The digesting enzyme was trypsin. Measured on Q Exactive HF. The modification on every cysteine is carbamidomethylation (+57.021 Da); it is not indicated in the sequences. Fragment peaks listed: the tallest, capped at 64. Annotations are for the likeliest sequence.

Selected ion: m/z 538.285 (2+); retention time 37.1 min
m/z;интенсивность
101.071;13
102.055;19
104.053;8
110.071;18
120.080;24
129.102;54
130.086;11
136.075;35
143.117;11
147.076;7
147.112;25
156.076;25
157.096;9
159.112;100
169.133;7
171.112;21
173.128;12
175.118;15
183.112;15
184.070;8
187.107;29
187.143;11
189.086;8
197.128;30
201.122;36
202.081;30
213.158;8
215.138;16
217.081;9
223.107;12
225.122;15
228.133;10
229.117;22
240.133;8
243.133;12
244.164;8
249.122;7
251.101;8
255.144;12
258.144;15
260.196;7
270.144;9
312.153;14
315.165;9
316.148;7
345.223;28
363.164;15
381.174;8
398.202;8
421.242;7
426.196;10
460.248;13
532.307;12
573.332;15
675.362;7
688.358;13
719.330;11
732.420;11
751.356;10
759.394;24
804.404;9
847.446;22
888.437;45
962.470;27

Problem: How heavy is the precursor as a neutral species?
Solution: It is 1074.555 Da, since (m/z − 1.00728) × 2 gives that value.

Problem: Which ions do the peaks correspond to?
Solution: 129.102: y1-H2O, 201.122: a2, 962.470: y9, 147.112: y1, 229.117: b2, 847.446: y8, 258.144: y5-NH3 2+, 532.307: y5, 732.420: y7, 130.086: y1-NH3, 260.196: y2, 316.148: a3

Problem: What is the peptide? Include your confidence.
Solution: LDDSLSNALK (0.99)

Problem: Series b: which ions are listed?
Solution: b2.